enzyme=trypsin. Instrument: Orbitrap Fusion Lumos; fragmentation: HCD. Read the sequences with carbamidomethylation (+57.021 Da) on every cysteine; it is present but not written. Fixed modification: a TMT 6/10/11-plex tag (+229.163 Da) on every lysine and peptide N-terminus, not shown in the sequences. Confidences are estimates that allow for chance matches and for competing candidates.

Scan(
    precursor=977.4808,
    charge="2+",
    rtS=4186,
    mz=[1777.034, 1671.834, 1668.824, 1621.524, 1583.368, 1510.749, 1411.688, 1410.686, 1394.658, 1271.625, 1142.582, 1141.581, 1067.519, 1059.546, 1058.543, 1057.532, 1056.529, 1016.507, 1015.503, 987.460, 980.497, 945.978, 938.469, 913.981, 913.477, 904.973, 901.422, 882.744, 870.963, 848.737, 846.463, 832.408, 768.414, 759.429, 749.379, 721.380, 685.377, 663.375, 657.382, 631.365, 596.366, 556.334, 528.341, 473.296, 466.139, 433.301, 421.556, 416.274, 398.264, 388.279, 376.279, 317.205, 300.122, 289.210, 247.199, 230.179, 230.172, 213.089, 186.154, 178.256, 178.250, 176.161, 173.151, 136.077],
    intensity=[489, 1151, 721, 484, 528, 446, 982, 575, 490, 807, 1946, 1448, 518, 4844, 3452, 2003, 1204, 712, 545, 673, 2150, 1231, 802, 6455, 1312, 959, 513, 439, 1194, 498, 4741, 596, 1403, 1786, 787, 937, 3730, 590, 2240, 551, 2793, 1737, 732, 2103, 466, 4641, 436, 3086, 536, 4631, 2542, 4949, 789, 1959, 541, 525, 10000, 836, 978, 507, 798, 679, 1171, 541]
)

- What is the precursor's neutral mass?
  The value is 1952.947 Da, the product of (m/z − 1.00728) and 2.

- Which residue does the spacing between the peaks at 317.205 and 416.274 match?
  Observed 99.069, residue mass 99.068, matched to valine (V).

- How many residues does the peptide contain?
  Length: 13 residues.

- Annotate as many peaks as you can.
  - 376.279: y1+ +K
- 433.301: y2+ +G
- 596.366: y3+ +Y
- 759.429: y4+ +Y
- 846.463: y5+ +S
- 1058.543: y7+ +PD
- 317.205: b1+ +S
- 416.274: b2+ +V
- 473.296: b3+ +G
- 749.379: b5+ +M(ox)E
- 1141.581: y8-CH4SO+
- 398.264: b2-H2O+
- 556.334: b4-CH4SO+
- 685.377: b5-CH4SO+
- 832.408: b6-CH4SO+
- 289.210: a1+
- 388.279: a2+
- 721.380: a5+
- 300.122: PDS internal
- 136.077: Imm-Y
- 230.172: whole tag
- 1142.582: y8-CH4SO+ M+1

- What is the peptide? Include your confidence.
  SVGM(ox)EM(ox)PDSYYGK, 99%